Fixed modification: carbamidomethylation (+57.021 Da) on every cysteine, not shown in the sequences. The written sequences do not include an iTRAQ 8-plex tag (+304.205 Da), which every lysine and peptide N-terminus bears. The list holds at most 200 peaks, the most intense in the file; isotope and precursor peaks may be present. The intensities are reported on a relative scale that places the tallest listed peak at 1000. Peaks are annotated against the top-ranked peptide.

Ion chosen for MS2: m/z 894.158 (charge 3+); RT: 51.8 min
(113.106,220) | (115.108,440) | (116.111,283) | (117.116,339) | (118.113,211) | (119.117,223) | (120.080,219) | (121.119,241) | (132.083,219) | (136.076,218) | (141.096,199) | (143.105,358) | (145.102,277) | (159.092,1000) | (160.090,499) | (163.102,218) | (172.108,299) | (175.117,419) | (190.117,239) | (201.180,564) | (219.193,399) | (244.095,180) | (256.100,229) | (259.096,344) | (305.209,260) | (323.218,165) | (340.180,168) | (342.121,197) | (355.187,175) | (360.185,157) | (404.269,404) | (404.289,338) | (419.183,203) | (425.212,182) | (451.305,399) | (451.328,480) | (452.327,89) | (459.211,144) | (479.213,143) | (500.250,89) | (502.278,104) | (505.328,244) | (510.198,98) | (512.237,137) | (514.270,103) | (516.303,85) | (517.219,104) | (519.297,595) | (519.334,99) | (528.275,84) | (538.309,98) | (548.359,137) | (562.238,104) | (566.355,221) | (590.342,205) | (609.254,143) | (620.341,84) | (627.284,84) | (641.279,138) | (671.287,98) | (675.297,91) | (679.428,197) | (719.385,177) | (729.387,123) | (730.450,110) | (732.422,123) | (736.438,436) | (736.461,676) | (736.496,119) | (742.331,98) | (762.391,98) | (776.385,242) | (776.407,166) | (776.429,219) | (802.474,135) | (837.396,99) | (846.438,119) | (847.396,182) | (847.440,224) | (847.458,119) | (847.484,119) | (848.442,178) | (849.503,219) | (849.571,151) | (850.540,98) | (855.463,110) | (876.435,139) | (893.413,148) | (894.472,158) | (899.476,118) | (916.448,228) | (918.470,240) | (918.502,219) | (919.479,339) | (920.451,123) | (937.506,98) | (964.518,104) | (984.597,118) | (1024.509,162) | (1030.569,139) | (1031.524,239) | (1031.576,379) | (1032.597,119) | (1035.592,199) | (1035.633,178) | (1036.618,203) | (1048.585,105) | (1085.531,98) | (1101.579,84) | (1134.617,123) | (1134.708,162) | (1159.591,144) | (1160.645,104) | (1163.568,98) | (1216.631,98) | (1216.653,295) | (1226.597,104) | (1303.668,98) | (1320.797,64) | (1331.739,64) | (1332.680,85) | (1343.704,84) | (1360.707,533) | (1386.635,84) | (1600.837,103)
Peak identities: 451.328 = y1 +K, 566.355 = y2 +D, 679.428 = y3 +L, 736.461 = y4 +G, 1035.633 = y6 +WL, 1134.708 = y7 +V, 404.289 = b1 +V, 590.342 = b3 +N[Deamidated]A, 719.385 = b4 +E, 776.407 = b5 +G, 847.440 = b6 +A, 918.470 = b7 +A, 1031.576 = b8 +L, 1216.653 = b10 +QG, 1303.668 = b11 +S, 1360.707 = b12 +G, 502.278 = b2-NH3, 1343.704 = b12-NH3, 159.092 = imm(W), 113.106 = reporter, 115.108 = reporter, 116.111 = reporter, 117.116 = reporter, 118.113 = reporter, 119.117 = reporter, 121.119 = reporter, 452.327 = y1 isotope, 848.442 = b6 isotope
Plausible peptides:
* VN[Deamidated]AEGAALQGSGWVWLGLDK - 95%
Modifications: deamidation on N2; Precursor neutral mass: 2679.452 Da; Residues whose order the peaks leave open: N2-A3, Q9-G10, W15-L16

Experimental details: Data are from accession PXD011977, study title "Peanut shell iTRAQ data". The biological source of the sample is Arachis hypogaea. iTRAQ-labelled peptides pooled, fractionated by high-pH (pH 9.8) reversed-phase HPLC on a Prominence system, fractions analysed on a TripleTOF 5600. Conditions of this sample: run type: fraction series; material: shell; extract: high-pH reversed-phase peptide fraction; itraq channels: mixed treatment conditions. Protein cleavage by trypsin. Source instrument: TripleTOF 5600.